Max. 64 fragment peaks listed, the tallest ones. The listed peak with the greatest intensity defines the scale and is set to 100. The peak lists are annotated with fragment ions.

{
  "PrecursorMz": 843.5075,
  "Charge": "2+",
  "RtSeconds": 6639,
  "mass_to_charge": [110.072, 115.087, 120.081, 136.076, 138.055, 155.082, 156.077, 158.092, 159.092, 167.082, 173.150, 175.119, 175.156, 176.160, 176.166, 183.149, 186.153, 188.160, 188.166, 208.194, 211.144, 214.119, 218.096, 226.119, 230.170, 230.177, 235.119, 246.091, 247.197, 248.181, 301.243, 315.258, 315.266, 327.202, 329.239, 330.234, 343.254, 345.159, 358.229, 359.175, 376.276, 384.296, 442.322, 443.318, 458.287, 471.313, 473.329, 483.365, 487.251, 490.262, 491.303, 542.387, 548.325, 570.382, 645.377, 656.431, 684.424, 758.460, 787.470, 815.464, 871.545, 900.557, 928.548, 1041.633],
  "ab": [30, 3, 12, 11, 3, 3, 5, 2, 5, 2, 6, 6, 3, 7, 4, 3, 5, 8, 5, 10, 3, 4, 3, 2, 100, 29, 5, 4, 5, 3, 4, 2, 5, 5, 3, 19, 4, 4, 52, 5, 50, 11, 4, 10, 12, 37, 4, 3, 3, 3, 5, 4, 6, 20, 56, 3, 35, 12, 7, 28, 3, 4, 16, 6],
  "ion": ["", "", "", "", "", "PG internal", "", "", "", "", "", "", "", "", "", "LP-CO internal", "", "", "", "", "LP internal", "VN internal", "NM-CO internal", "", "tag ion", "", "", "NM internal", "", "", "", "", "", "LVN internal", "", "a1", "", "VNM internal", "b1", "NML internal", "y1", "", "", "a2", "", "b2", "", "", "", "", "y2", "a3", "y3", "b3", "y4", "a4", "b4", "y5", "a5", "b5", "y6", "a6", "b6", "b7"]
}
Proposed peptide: [TMT6plex]-QLVNMLLPGDK[TMT6plex]
Assignment confidence: 0.99
Not ruled out: none found
Molecular formula: C70[13C]8H134N16[15N]2O20S
Calculated mass: 1684.9952 Da
Matched intensity: 69%
Cleavages seen: 10 of 10
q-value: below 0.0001
Organism: Homo sapiens
Order not fixed by the main ion series: none

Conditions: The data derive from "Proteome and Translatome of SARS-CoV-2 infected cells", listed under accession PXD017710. Sample organism: Homo sapiens. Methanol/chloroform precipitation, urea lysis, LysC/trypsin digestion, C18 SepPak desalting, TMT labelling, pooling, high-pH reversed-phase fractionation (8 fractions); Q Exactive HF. Proteolysis: trypsin. Recorded with HCD fragmentation (instrument: Q Exactive HF).